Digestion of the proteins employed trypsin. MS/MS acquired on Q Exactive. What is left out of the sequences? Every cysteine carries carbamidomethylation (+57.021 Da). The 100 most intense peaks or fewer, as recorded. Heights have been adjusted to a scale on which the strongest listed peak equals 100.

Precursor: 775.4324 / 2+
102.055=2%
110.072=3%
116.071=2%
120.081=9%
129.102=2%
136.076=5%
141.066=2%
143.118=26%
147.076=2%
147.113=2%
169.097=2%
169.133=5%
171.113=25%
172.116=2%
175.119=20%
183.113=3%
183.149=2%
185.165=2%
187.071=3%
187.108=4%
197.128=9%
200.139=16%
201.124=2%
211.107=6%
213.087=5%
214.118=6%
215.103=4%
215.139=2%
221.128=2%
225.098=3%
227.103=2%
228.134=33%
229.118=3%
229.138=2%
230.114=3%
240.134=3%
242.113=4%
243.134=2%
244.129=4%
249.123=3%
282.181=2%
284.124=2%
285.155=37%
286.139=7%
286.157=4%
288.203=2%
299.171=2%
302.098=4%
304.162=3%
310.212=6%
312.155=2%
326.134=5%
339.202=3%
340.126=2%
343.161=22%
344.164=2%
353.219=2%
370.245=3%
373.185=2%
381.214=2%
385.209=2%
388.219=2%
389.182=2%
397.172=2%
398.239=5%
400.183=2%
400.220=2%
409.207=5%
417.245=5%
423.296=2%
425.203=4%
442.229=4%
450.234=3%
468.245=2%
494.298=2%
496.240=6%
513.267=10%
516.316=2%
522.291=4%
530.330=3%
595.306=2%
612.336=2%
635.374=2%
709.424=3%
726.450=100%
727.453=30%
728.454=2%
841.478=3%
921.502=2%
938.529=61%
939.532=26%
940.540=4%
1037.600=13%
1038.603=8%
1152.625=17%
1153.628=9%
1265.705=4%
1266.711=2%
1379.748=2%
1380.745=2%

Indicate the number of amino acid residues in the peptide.
14 residues.

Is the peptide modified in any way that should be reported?
No, there is none to report.

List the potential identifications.
AVNLDVPDPVIIER
Assignment confidence: almost certain
Lower-ranked matches: none

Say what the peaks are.
102.055 imm(E), 143.118 a_2, 169.133 VP-CO internal, 171.113 b_2, 172.116 b_2+i, 175.119 y_1, 187.108 DV-CO internal, 197.128 VP internal, 200.139 NL-CO internal, 201.124 LD-CO internal, 213.087 PD internal, 214.118 VN internal, 215.103 DV internal, 215.139 IE-CO internal, 228.134 NL internal, 229.118 LD internal, 229.138 NL internal+i, 243.134 IE internal, 285.155 b_3, 286.157 b_3+i, 304.162 y_2, 310.212 PVI internal, 312.155 DVP internal, 343.161 NLD internal, 344.164 NLD internal+i, 370.245 a_4, 381.214 b_4-NH3, 398.239 b_4, 400.220 y_3-NH3, 409.207 VPDP internal, 417.245 y_3, 423.296 PVII internal, 442.229 VNLD internal, 496.240 b_5-NH3, 513.267 b_5, 522.291 PDPVI internal, 530.330 y_4, 595.306 b_6-NH3, 612.336 b_6, 635.374 PDPVII internal, 709.424 y_6-NH3, 726.450 y_6, 727.453 y_6+i, 728.454 y_6+2i, 841.478 y_7, 921.502 y_8-NH3, 938.529 y_8, 939.532 y_8+i, 940.540 y_8+2i, 1037.600 y_9, 1038.603 y_9+i, 1152.625 y_10, 1153.628 y_10+i, 1265.705 y_11, 1266.711 y_11+i, 1379.748 y_12, 1380.745 y_12+i